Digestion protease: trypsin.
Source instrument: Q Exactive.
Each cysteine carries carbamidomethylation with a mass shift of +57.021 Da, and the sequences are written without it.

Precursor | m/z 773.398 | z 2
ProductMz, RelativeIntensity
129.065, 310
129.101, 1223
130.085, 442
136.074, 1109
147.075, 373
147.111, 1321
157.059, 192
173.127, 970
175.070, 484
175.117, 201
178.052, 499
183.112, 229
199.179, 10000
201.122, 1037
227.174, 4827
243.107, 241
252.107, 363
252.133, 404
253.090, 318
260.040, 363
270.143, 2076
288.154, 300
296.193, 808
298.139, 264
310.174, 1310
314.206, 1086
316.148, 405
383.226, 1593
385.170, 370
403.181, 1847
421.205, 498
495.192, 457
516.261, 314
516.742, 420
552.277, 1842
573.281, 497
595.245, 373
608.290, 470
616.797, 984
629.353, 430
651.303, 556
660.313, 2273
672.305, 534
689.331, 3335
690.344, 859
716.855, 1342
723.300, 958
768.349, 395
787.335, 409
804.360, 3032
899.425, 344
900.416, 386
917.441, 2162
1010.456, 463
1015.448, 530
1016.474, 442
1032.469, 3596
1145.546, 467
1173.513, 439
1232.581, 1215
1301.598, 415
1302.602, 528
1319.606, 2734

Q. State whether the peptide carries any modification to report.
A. Modifications to report: none.

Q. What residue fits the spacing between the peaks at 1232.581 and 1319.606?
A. Gap of 87.025 observed, consistent with residue mass 87.032 for serine (S).

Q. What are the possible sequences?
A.
* LLSSLDIDHNQYK	99%

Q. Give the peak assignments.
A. y1 at 147.111, y2 at 310.174, y4 at 552.277, y5 at 689.331, y6 at 804.360, y7 at 917.441, y8 at 1032.469, y8++ at 516.742, y9 at 1145.546, y9++ at 573.281, y10 at 1232.581, y10++ at 616.797, y11 at 1319.606, y11++ at 660.313, y12++ at 716.855, b2 at 227.174, b3 at 314.206, b6 at 629.353, y1-H2O at 129.101, y1-NH3 at 130.085, y3-NH3 at 421.205, y5-NH3 at 672.305, y6-NH3 at 787.335, y7-H2O at 899.425, y7-NH3 at 900.416, y8-NH3 at 1015.448, y10-NH3++ at 608.290, y11-H2O at 1301.598, y11-NH3 at 1302.602, y11-H2O++ at 651.303, b3-H2O at 296.193, b4-H2O at 383.226, a2 at 199.179, internal SS-CO at 147.075, internal SS-H2O at 157.059, internal LS-CO at 173.127, internal SS at 175.070, internal LS-H2O at 183.112, internal LS at 201.122, internal NQ at 243.107, internal HN at 252.107, internal DH at 253.090, internal LSS-H2O at 270.143, internal LSS at 288.154, internal SLD-H2O at 298.139, internal SLD at 316.148, internal SSLD at 403.181, internal DHNQ at 495.192, imm. Y at 136.074

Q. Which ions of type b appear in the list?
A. b2, b3 and b6.

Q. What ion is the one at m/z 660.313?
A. m/z 660.313 is assigned as y11++, that is, the last 11 residues (SSLDIDHNQYK), charge 2+.

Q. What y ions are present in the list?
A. y1, y2, y4, y5, y6, y7, y8, y9, y10, y11 and y12.